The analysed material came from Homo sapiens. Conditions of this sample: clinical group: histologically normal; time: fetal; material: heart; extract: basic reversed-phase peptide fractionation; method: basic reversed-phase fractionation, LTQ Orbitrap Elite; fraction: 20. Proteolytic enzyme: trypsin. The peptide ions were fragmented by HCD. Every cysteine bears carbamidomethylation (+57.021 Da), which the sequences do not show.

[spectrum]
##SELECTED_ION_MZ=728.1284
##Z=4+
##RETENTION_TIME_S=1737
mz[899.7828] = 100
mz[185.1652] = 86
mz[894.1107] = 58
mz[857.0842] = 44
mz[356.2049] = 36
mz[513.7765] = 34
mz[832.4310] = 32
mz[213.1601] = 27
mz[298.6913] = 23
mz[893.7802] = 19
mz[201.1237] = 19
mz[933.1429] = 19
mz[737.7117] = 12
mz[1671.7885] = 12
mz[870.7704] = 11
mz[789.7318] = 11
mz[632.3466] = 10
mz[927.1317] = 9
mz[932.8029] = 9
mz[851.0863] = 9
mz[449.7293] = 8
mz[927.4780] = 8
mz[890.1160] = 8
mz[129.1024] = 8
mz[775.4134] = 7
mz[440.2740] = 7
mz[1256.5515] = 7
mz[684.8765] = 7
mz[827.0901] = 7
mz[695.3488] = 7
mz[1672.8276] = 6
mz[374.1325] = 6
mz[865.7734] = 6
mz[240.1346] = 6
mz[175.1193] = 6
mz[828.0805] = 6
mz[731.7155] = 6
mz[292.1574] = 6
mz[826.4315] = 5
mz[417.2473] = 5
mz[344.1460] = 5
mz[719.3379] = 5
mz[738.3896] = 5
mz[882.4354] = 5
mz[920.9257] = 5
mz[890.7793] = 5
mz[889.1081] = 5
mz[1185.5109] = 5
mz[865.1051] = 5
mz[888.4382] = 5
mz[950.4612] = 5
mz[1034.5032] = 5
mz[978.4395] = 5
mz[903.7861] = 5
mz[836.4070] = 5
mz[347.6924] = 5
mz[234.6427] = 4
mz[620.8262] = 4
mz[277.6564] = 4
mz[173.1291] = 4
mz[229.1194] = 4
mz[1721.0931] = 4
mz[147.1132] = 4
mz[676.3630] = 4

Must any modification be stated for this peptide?
No, nothing to report.

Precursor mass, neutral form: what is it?
From (m/z − 1.00728) × 4 we get 2908.484 Da.

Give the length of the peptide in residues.
25 residues.

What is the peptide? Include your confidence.
LVSDGNINSDRIQEKVDSIDDRHRK
Chance of being right: 0.99

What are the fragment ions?
- 129.1024: y1-H2O
- 147.1132: y1
- 173.1291: internal SI-CO
- 185.1652: a2
- 201.1237: internal SI
- 213.1601: b2
- 229.1194: internal ID
- 298.6913: y4²⁺
- 344.1460: internal IDD
- 347.6924: y5-NH3²⁺
- 356.2049: y5²⁺
- 374.1325: internal SDGN
- 440.2740: y3
- 513.7765: y8²⁺
- 620.8262: y10²⁺
- 632.3466: y15³⁺
- 676.3630: y11-NH3²⁺
- 684.8765: y11²⁺
- 737.7117: y18³⁺
- 775.4134: y19³⁺
- 826.4315: y6
- 832.4310: y21³⁺
- 870.7704: y22³⁺
- 882.4354: b9-H2O
- 899.7828: y23³⁺
- 932.8029: y24³⁺
- 933.1429: y24³⁺ iso1